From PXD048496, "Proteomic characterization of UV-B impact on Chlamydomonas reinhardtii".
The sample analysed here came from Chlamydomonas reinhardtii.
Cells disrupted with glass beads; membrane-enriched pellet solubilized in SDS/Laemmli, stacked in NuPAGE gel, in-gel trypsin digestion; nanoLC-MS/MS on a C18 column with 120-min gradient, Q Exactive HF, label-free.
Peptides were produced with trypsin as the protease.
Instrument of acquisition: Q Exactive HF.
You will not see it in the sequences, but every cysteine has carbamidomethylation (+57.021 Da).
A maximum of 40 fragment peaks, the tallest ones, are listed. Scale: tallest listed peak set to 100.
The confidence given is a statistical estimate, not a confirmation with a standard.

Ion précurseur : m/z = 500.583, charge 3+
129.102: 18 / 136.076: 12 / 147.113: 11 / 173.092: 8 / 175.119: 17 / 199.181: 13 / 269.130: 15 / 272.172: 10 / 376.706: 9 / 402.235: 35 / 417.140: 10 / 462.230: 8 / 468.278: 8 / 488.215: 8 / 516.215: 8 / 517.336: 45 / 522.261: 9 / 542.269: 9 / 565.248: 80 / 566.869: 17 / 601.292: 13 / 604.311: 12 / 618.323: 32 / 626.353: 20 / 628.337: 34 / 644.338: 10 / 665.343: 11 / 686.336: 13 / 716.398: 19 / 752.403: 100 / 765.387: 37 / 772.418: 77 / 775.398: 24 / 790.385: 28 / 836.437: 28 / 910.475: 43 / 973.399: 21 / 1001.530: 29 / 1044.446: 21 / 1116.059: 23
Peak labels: 175.119 y1 +R, 462.230 y4 +DAT, 618.323 y6 +GV, 765.387 y7 +F, 836.437 y8 +A, 565.248 b5, 601.292 y6-NH3
Interpretation: (fo)-AGRDHVAFGVDATR
Confidence: 30%
Lower-ranked matches: something else - 70%